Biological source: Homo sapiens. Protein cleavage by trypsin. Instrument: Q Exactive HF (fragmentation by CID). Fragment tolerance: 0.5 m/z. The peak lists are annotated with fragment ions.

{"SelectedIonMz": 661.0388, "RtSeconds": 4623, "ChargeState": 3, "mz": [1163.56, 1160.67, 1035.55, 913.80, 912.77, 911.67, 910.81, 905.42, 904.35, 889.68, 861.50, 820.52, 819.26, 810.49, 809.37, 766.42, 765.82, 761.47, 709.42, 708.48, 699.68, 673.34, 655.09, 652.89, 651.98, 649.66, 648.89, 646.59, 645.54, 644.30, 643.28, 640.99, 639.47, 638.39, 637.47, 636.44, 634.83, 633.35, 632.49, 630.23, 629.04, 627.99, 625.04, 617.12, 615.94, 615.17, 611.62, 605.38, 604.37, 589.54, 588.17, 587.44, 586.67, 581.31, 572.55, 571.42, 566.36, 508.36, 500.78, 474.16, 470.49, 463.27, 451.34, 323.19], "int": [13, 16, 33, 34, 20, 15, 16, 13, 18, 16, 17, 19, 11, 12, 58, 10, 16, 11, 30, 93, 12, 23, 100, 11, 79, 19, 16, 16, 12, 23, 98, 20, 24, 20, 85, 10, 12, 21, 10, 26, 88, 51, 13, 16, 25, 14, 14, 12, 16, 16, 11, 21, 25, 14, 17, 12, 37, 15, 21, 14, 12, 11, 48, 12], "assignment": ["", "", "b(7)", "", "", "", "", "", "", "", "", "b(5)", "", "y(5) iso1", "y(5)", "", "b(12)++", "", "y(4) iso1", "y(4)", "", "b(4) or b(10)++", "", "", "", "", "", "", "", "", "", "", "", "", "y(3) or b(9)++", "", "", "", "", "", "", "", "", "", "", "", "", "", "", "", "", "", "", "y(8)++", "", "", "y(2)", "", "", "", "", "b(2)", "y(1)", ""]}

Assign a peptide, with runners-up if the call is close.
#1 [TMTpro]-ASPLFSQHTAADK[TMTpro] (0.99)

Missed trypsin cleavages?
It has none.

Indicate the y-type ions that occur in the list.
y1, y2, y4, y5 and y8.

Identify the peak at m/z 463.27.
m/z 463.27 corresponds to b(2), i.e. the first 2 residues (AS), charge 1+.

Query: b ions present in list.
b2, b5, b7 and b12.